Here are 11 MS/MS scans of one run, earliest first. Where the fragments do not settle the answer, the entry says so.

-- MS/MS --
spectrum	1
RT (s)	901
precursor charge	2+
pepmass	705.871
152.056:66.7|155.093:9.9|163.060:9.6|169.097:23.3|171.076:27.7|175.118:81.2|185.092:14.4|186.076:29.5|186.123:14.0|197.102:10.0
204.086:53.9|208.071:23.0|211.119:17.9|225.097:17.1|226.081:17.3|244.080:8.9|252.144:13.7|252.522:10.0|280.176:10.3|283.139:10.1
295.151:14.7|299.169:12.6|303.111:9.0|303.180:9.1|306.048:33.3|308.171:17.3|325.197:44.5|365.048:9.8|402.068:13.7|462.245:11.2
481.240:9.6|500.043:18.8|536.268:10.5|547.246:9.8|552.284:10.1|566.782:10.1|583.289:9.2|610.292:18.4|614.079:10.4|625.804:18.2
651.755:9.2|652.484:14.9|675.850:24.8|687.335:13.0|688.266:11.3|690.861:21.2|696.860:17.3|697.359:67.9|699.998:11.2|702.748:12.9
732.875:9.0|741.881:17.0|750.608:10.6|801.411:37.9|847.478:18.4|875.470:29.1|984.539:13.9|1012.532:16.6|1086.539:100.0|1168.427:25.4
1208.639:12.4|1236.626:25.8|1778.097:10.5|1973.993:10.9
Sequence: PARPTSPPAHSHR
Certainty: 0.99
Competing matches: none in contention
Elemental formula: C60H95N23O17 | Observed mass: 1409.727 Da | Residues whose order the peaks leave open: P1-A2, P4-S6, P7-A9, S11-H12
What each peak is: 175.118 y1+; 536.268 y4+; 801.411 y7+; 1086.539 y10+; 169.097 b2+; 325.197 b3+; 875.470 b9+; 1012.532 b10+; 1236.626 b12+; 295.151 y2-NH3+; 687.335 y6-NH3+; 308.171 b3-NH3+; 847.478 a9+; 984.539 a10+; 696.860 parent-H2O++; 697.359 parent-NH3++

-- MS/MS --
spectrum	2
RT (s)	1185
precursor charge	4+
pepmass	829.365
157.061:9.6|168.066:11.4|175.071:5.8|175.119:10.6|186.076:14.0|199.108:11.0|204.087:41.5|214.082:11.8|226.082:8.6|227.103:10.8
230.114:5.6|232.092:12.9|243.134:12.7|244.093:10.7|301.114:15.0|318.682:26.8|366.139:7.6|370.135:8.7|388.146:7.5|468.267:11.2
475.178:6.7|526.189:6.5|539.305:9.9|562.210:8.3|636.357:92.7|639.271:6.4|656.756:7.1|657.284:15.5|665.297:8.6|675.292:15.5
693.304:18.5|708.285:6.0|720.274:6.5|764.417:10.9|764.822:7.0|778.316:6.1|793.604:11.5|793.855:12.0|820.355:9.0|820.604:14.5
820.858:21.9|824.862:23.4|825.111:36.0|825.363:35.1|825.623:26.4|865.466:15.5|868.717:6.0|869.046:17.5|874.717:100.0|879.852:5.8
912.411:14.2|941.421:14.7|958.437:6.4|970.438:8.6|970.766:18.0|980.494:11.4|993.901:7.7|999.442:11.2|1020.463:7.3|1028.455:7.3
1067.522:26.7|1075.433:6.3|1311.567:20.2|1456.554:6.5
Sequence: SGSSSSSIPESQSNHSN[Deamidated]QSDSGVSDTQPAGHVR
Certainty: 0.40
Competing matches: SGSSSSSIPESQSN[Deamidated]HSNQSDSGVSDTQPAGHVR (0.35); SGSSSSSIPESQ[Deamidated]SNHSNQSDSGVSDTQPAGHVR (0.05); SGSSSSSIPESQSNHSNQ[Deamidated]SDSGVSDTQPAGHVR (0.05)
The peaks do not settle the modification site.
Observed mass: 3313.431 Da
What each peak is for the first candidate: 175.119 y1+; 468.267 y4+; 539.305 y5+; 636.357 y6+; 318.682 y6++; 764.417 y7+; 865.466 y8+; 980.494 y9+; 1067.522 y10+; 1311.567 y25++; 874.717 y25+++; 912.411 y26+++; 941.421 y27+++; 970.438 y28+++; 999.442 y29+++; 1028.455 y30+++; 232.092 b3+; 693.304 b8+; 214.082 b3-H2O+; 301.114 b4-H2O+; 388.146 b5-H2O+; 475.178 b6-H2O+; 562.210 b7-H2O+; 675.292 b8-H2O+; 993.901 b20-H2O++; 824.862 parent-H2O++++; 825.111 parent-NH3++++; 157.061 internal SS-H2O; 175.071 internal SS; 199.108 internal PE-CO; 227.103 internal PE; 230.114 internal TQ; 244.093 internal N[Deamidated]Q; 825.363 parent-NH3++++ isotope; 970.766 y28+++ isotope

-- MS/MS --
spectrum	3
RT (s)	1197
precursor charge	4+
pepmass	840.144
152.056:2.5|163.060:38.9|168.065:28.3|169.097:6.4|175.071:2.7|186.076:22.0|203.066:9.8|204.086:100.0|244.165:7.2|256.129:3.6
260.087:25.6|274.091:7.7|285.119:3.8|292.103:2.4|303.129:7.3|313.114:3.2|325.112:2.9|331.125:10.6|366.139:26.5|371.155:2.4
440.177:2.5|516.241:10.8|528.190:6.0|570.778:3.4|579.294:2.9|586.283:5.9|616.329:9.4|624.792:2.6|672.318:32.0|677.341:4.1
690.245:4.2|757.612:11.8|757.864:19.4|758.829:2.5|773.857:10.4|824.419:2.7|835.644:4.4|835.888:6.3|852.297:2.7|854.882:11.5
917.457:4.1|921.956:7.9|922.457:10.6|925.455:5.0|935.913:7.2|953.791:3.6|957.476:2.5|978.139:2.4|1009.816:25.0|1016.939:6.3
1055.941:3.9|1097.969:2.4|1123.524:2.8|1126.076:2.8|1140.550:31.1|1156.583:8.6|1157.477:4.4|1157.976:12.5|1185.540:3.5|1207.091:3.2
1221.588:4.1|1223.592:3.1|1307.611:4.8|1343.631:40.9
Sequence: SDGAPASDSKPGSSEAAPSSK[Carbamidomethyl]ETPAATEAPSSTPK
Certainty: 0.25
Competing matches: SDGAPASDSKPGSSEAAPSSKE[Carbamidomethyl]TPAATEAPSSTPK (0.10); none of these (0.65)
The peaks do not settle the modification site.
Observed mass: 3356.547 Da
What each peak is for the first candidate: 244.165 y2+; 616.329 y6+; 917.457 y9+; 1156.583 y12+; 921.956 y18++; 957.476 y19++; 1221.588 y25++; 953.791 y29+++; 1009.816 y31+++; 203.066 b2+; 260.087 b3+; 331.125 b4+; 1185.540 b25++; 313.114 b4-H2O+; 175.071 a2+; 303.129 a4+; 835.644 parent-H2O++++; 835.888 parent-NH3++++; 256.129 internal PAS; 371.155 internal PASD; 586.283 internal PSSK[Carbamidomethyl]E; 922.457 y18++ isotope

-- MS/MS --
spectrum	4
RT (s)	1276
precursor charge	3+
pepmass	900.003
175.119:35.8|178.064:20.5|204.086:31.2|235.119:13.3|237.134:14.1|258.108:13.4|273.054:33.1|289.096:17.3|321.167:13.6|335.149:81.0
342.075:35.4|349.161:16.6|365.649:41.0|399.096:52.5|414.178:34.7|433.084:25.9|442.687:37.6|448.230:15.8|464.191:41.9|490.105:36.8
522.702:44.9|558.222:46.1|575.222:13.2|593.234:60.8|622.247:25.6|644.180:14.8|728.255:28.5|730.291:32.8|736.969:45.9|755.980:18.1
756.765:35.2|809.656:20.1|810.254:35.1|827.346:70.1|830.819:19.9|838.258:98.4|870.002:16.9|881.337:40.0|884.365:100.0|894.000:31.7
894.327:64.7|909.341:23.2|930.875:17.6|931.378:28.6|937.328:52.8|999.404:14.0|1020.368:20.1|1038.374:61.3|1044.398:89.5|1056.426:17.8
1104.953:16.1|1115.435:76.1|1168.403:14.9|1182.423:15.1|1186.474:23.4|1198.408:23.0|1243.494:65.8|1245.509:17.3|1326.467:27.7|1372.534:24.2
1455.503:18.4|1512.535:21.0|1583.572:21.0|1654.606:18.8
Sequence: C[Pyro-carbamidomethyl]EC[Carbamidomethyl]GPGGHVTC[Carbamidomethyl]QEGAAC[Carbamidomethyl]GPHEEC[Carbamidomethyl]R
Certainty: 0.75
Competing matches: none of these (0.25)
Observed mass: 2696.987 Da
What each peak is: 175.119 y1+; 335.149 y2+; 464.191 y3+; 593.234 y4+; 730.291 y5+; 365.649 y5++; 827.346 y6+; 414.178 y6++; 884.365 y7+; 442.687 y7++; 1044.398 y8+; 522.702 y8++; 1115.435 y9+; 558.222 y9++; 1186.474 y10+; 1243.494 y11+; 622.247 y11++; 1372.534 y12+; 830.819 y14++; 881.337 y15++; 930.875 y16++; 999.404 y17++; 1056.426 y19++; 1104.953 y20++; 755.980 y21+++; 273.054 b2+; 433.084 b3+; 490.105 b4+; 644.180 b6+; 838.258 b8+; 937.328 b9+; 1038.374 b10+; 1198.408 b11+; 1326.467 b12+; 1455.503 b13+; 728.255 b13++; 1512.535 b14+; 756.765 b14++; 1583.572 b15+; 1654.606 b16+; 1182.423 b22++; 575.222 y4-H2O+; 1020.368 b10-H2O+; 894.000 parent-H2O+++; 894.327 parent-NH3+++; 235.119 internal PH; 237.134 internal HV; 258.108 internal QE; 289.096 internal C[Carbamidomethyl]Q; 349.161 internal PGGH; 448.230 internal PGGHV; 931.378 y16++ isotope

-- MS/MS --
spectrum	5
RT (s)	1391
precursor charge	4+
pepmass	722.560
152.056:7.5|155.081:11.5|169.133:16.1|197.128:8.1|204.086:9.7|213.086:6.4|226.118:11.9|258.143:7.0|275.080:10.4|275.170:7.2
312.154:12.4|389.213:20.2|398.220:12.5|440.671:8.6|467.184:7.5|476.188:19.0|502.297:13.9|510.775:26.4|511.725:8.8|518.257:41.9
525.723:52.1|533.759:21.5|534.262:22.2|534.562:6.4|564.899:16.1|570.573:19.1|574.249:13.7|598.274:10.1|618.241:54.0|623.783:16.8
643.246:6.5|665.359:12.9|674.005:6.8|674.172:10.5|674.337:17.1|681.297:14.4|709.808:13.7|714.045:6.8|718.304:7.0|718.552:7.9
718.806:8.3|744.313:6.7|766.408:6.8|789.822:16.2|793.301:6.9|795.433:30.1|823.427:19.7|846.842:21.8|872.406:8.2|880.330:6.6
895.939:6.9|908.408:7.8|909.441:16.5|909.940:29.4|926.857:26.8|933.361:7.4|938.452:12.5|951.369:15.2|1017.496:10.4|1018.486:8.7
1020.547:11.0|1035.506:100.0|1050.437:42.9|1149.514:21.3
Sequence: ATEC[Carbamidomethyl]H[Carbamidomethyl]HSAVPVDGC[Carbamidomethyl]NC[Carbamidomethyl]PDGTYLNQK
Certainty: 0.30
Competing matches: ATEC[Carbamidomethyl]HH[Carbamidomethyl]SAVPVDGC[Carbamidomethyl]NC[Carbamidomethyl]PDGTYLNQK (0.30); ATE[Carbamidomethyl]C[Carbamidomethyl]HHSAVPVDGC[Carbamidomethyl]NC[Carbamidomethyl]PDGTYLNQK (0.10); none of these (0.30)
The peaks do not settle the modification site.
Observed mass: 2886.211 Da
What each peak is for the first candidate: 275.170 y2+; 389.213 y3+; 502.297 y4+; 665.359 y5+; 766.408 y6+; 823.427 y7+; 938.452 y8+; 1035.506 y9+; 518.257 y9++; 598.274 y10++; 793.301 b6+; 880.330 b7+; 440.671 b7++; 951.369 b8+; 476.188 b8++; 1050.437 b9+; 525.723 b9++; 574.249 b10++; 623.783 b11++; 681.297 b12++; 709.808 b13++; 789.822 b14++; 846.842 b15++; 564.899 b15+++; 926.857 b16++; 618.241 b16+++; 258.143 y2-NH3+; 1017.496 y9-H2O+; 1018.486 y9-NH3+; 155.081 b2-H2O+; 933.361 b8-H2O+; 467.184 b8-H2O++; 718.304 parent-NH3++++; 169.133 internal VP-CO; 197.128 internal VP; 213.086 internal PD; 275.080 internal C[Carbamidomethyl]N; 312.154 internal PVD; 643.246 internal PVDGC[Carbamidomethyl]N; 718.552 parent-NH3++++ isotope; 718.806 parent-NH3++++ 2nd isotope

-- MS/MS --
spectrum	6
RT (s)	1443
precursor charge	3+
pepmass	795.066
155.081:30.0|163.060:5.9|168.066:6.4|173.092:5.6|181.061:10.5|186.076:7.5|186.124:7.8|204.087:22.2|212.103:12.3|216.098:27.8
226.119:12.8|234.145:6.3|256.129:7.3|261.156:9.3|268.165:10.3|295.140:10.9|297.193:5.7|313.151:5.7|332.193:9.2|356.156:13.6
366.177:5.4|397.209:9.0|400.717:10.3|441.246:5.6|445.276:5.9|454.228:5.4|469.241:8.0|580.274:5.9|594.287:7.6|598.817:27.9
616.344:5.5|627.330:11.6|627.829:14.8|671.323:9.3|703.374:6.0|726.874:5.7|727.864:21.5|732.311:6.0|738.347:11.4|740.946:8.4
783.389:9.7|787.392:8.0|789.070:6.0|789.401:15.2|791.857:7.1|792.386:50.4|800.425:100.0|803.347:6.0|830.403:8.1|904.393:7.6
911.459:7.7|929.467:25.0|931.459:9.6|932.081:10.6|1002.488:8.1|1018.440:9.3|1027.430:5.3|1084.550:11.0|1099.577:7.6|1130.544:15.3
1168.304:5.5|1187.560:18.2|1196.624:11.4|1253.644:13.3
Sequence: SQGDASK[Carbamidomethyl]VTAQGPGLEPSGNIANK
Certainty: 0.60
Competing matches: SQGD[Carbamidomethyl]ASKVTAQGPGLEPSGNIANK (0.10); none of these (0.30)
The peaks do not settle the modification site.
Observed mass: 2382.176 Da
What each peak is for the first candidate: 261.156 y2+; 332.193 y3+; 445.276 y4+; 616.344 y6+; 703.374 y7+; 800.425 y8+; 400.717 y8++; 929.467 y9+; 1099.577 y11+; 1196.624 y12+; 598.817 y12++; 1253.644 y13+; 627.330 y13++; 726.874 y15++; 1084.550 y22++; 216.098 b2+; 830.403 b8+; 1002.488 b10+; 1130.544 b11+; 1187.560 b12+; 594.287 b12++; 671.323 b14++; 727.864 b15++; 792.386 b16++; 911.459 y9-H2O+; 789.070 parent-H2O+++; 155.081 internal GP; 173.092 internal TA; 212.103 internal GPG; 268.165 internal PGL; 356.156 internal PSGN; 397.209 internal PGLE; 469.241 internal PSGNI; 627.829 y13++ isotope; 789.401 parent-H2O+++ isotope

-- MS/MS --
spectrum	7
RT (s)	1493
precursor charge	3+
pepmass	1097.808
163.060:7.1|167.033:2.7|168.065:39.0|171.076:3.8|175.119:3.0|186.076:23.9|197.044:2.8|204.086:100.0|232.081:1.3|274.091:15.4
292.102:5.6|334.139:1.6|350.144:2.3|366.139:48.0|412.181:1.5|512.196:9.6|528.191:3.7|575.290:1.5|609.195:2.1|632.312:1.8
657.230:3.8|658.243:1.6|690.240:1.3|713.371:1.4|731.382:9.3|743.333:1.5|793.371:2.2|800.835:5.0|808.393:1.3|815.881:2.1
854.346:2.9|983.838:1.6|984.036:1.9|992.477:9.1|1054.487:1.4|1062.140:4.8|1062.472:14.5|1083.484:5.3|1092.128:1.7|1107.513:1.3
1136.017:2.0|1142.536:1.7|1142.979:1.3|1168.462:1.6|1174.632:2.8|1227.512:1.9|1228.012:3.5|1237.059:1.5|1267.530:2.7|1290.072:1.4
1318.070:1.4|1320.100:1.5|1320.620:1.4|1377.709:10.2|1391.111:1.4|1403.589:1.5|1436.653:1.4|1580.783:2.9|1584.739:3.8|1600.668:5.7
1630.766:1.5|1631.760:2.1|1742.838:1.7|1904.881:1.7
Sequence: GPP[Oxidation]GHLGVP[Oxidation]GP[Oxidation]QGP[Oxidation]SGQP[Oxidation]GYC[Carbamidomethyl]DP[Oxidation]SSC[Carbamidomethyl]SAYGVR
Certainty: 0.25
Competing matches: GP[Oxidation]PGHLGVP[Oxidation]GP[Oxidation]QGP[Oxidation]SGQP[Oxidation]GYC[Carbamidomethyl]DP[Oxidation]SSC[Carbamidomethyl]SAYGVR (0.15); none of these (0.60)
The peaks do not settle the modification site.
Observed mass: 3290.402 Da
What each peak is for the first candidate: 175.119 y1+; 854.346 y15++; 575.290 b6+; 632.312 b7+; 731.382 b8+; 1142.536 b12+; 1584.739 b17+; 713.371 b8-H2O+; 1092.128 parent-NH3+++

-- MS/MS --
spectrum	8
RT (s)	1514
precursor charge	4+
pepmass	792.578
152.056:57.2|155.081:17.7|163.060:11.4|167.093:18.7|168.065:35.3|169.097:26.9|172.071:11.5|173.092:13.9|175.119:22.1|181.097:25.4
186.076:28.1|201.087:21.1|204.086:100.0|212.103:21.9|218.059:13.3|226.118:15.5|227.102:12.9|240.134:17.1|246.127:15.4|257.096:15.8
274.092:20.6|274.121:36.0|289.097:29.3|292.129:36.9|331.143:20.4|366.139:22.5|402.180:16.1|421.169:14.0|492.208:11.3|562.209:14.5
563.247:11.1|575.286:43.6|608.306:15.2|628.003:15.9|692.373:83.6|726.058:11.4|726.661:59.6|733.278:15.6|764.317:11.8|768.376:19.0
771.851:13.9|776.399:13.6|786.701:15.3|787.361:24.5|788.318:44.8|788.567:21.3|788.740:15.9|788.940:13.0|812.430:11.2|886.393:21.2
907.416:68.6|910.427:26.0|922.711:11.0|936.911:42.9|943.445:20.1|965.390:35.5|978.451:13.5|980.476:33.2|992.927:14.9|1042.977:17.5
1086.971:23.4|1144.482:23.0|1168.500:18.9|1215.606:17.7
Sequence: LC[Carbamidomethyl]GAC[Carbamidomethyl]GNFDGDQTNDWH[Carbamidomethyl]DSQEKPAMEK
Certainty: 0.20
Competing matches: LC[Carbamidomethyl]GAC[Carbamidomethyl]GNFDGDQTNDWHDSQEK[Carbamidomethyl]PAMEK (0.10); LC[Carbamidomethyl]GAC[Carbamidomethyl]GNFDGDQTNDWHDSQE[Carbamidomethyl]KPAMEK (0.05); none of these (0.65)
The peaks do not settle the modification site.
Observed mass: 3166.283 Da
What each peak is for the first candidate: 575.286 y5+; 771.851 y12++; 886.393 y14++; 936.911 y15++; 1086.971 y18++; 1144.482 y19++; 922.711 y23+++; 965.390 y25+++; 274.121 b2+; 331.143 b3+; 402.180 b4+; 562.209 b5+; 733.278 b7+; 943.445 y8-NH3+; 246.127 a2+; 788.318 parent-NH3++++; 289.097 internal C[Carbamidomethyl]GA; 788.567 parent-NH3++++ isotope

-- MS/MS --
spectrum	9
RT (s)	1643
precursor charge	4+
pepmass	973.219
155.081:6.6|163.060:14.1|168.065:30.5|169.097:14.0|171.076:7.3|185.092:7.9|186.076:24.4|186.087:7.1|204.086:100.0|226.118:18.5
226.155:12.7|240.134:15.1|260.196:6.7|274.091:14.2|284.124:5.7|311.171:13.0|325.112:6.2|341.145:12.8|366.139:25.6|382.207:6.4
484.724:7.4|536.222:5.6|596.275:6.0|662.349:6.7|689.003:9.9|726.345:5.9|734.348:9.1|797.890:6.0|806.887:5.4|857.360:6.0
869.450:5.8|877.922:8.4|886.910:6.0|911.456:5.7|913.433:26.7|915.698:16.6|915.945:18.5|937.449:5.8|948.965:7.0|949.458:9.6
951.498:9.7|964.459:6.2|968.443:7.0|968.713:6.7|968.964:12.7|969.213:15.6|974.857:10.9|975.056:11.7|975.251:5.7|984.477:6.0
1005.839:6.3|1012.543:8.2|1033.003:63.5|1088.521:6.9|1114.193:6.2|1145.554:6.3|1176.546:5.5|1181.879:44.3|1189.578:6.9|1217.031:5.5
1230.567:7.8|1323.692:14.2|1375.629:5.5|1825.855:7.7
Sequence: GSSPQN[Deamidated]TTTPKPSVEGQQPAAAAAC[Carbamidomethyl]EPVDHAQSESILK
Certainty: 0.65
Competing matches: GSSPQ[Deamidated]NTTTPKPSVEGQQPAAAAAC[Carbamidomethyl]EPVDHAQSESILK (0.10); none of these (0.25)
The peaks do not settle the modification site.
Observed mass: 3888.847 Da
What each peak is for the first candidate: 260.196 y2+; 1012.543 y9+; 1323.692 y12+; 662.349 y12++; 806.887 y14++; 877.922 y16++; 948.965 y18++; 984.477 y19++; 689.003 y20+++; 1189.578 y23++; 1005.839 y29+++; 1825.855 b18+; 913.433 b18++; 1033.003 b21++; 797.890 y14-H2O++; 1088.521 y21-NH3++; 857.360 b9-H2O+; 968.713 parent-H2O++++; 968.964 parent-NH3++++; 240.134 internal PAA; 311.171 internal PAAA; 341.145 internal PQN[Deamidated]; 382.207 internal PAAAA; 949.458 y18++ isotope; 969.213 parent-NH3++++ isotope

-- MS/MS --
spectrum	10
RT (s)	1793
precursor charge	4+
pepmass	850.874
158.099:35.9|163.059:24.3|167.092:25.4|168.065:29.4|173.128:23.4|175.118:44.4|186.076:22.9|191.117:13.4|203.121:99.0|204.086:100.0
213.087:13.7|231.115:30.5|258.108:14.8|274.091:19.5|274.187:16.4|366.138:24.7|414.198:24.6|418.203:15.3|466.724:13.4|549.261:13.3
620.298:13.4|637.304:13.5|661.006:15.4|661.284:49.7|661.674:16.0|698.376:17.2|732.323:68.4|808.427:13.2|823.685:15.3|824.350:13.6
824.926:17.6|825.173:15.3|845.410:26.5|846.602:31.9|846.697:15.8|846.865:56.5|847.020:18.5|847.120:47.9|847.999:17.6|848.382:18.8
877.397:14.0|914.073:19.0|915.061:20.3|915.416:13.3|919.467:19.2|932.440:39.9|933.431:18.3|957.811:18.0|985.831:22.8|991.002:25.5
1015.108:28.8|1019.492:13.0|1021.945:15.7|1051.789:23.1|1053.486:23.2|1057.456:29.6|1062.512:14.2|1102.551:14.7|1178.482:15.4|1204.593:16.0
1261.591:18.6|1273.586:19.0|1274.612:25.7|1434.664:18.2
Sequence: not identified
Observed mass: 3399.467 Da

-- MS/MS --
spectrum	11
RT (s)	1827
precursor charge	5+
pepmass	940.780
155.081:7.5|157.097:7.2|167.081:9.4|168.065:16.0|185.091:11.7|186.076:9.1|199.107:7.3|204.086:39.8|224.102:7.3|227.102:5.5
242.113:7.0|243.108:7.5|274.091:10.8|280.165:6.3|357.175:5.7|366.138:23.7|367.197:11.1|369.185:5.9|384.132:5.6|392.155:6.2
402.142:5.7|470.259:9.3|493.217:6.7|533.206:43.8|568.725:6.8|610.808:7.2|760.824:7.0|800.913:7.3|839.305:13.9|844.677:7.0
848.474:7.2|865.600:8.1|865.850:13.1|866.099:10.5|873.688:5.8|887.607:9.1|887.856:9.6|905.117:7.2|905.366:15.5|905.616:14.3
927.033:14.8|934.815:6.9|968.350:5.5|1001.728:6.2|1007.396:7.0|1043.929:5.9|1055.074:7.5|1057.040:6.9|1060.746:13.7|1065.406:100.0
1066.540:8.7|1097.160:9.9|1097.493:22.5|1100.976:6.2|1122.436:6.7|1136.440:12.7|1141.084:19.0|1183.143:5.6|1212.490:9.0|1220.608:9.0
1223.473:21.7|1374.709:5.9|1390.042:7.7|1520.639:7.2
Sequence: RPDFC[Carbamidomethyl]PFQC[Carbamidomethyl]PAH[Carbamidomethyl]SHYELC[Carbamidomethyl]GDSC[Carbamidomethyl]PGSC[Carbamidomethyl]PSLSAPEGC[Carbamidomethyl]ESAC[Carbamidomethyl]R
Certainty: 0.15
Competing matches: RPDFC[Carbamidomethyl]PFQC[Carbamidomethyl]PAHSH[Carbamidomethyl]YELC[Carbamidomethyl]GDSC[Carbamidomethyl]PGSC[Carbamidomethyl]PSLSAPEGC[Carbamidomethyl]ESAC[Carbamidomethyl]R (0.15); RPDFC[Carbamidomethyl]PFQC[Carbamidomethyl]PAHSHYE[Carbamidomethyl]LC[Carbamidomethyl]GDSC[Carbamidomethyl]PGSC[Carbamidomethyl]PSLSAPEGC[Carbamidomethyl]ESAC[Carbamidomethyl]R (0.05); none of these (0.65)
The peaks do not settle the modification site.
Observed mass: 4698.864 Da
What each peak is for the first candidate: 493.217 y4+; 839.305 y7+; 968.350 y8+; 1065.406 y9+; 533.206 y9++; 1136.440 y10+; 568.725 y10++; 1223.473 y11+; 1520.639 y14+; 760.824 y14++; 369.185 b3+; 1043.929 b16++; 844.677 b20+++; 873.688 b21+++; 1390.042 b22++; 927.033 b22+++; 1007.396 b25+++; 1060.746 b26+++; 1212.490 b31+++; 155.081 internal PG; 157.097 internal PS-CO; 167.081 internal PS-H2O; 185.091 internal PS; 199.107 internal PE-CO; 224.102 internal PGS-H2O; 227.102 internal PE; 242.113 internal PGS; 402.142 internal SC[Carbamidomethyl]PG

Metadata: Protease: trypsin. MS/MS fragmentation: HCD.